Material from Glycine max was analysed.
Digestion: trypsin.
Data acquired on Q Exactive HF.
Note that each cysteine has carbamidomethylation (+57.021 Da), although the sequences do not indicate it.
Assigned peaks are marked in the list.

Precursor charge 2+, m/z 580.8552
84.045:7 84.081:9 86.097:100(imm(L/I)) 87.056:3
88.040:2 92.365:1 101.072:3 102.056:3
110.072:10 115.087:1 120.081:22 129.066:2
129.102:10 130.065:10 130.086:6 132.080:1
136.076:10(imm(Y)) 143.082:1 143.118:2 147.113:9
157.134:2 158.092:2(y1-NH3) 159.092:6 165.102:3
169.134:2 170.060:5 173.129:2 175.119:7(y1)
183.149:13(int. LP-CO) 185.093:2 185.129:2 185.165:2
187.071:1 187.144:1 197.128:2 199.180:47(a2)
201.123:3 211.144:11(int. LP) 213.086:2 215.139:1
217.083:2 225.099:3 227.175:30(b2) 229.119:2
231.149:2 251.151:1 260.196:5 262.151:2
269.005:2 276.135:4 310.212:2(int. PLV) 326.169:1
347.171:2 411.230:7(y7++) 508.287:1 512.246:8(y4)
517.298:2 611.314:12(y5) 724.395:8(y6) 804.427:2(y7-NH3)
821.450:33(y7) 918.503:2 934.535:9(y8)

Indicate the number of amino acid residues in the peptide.
Peptide length = 10 residues.

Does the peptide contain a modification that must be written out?
None.

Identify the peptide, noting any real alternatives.
1. LILPLVSSYR, high, 99%

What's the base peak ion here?
The ion observed at m/z 86.097 is imm(L/I). It represents the immonium ion of leucine or isoleucine.

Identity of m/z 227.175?
The ion b2 gives the peak at m/z 227.175; it corresponds to the first 2 residues (LI), charge 1+.